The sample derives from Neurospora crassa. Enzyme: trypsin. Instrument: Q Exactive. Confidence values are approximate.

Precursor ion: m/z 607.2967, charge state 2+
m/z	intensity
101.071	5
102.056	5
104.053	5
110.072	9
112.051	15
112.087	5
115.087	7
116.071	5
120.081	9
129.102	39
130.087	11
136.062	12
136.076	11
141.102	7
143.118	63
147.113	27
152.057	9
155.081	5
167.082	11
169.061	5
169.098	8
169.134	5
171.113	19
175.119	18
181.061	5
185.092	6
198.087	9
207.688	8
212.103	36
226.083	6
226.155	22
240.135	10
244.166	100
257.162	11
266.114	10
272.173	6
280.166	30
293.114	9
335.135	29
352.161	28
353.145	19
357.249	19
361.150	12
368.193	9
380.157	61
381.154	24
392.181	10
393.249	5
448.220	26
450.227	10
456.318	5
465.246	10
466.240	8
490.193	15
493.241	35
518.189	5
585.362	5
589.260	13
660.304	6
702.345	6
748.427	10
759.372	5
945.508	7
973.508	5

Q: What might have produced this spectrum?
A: AVS(ph)QYEVLPK
Est. probability: 99%

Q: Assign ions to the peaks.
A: 101.07 [imm(Q)], 102.06 [imm(E)], 129.10 [y1-18], 130.09 [y1-17], 136.08 [imm(Y)], 143.12 [a2], 147.11 [y1], 171.11 [b2], 226.16 [y2-18], 240.14 [b3-98], 244.17 [y2], 357.25 [y3], 368.19 [b4-98], 392.18 [internal YEV], 456.32 [y4], 585.36 [y5], 660.30 [b6-98], 748.43 [y6], 759.37 [b7-98], 945.51 [y8-98]

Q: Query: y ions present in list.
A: y1, y2, y3, y4, y5 and y6.

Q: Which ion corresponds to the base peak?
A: Ion: y2. m/z: 244.166. Corresponds to the last 2 residues (PK), charge 1+.

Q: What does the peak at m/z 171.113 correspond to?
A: m/z 171.113 is labelled b2, which refers to the first 2 residues (AV), charge 1+.